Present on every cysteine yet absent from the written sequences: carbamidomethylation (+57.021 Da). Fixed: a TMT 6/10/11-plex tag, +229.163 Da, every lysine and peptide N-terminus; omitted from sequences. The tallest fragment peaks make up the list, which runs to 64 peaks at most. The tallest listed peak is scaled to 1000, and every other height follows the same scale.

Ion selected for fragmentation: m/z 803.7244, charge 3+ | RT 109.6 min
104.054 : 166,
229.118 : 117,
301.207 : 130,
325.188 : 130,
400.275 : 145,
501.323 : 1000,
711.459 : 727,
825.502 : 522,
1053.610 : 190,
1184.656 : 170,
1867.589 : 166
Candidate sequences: {"AVTPLNLDMVEESVQTMDTS": 0.90}
Elemental formula: C98[13C]4H170N23[15N]O38S2 | Error: -5.8 ppm | Order not fixed by the main ion series: P4-L5, L7-D8, V10-S20
Labelled peaks: b3 501.32 | b5 711.46 | b6 825.50 | b8 1053.61 | b9 1184.66 | immonium M 104.05 | b2 400.28 | b1 301.21 | PLN internal 325.19 | LD internal 229.12

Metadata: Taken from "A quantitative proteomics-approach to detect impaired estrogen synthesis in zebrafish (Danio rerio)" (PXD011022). The sample comes from Danio rerio. Sample conditions: material: testis; time: 21 days exposure. Enzymatic digestion was performed using trypsin. Source instrument: Q Exactive.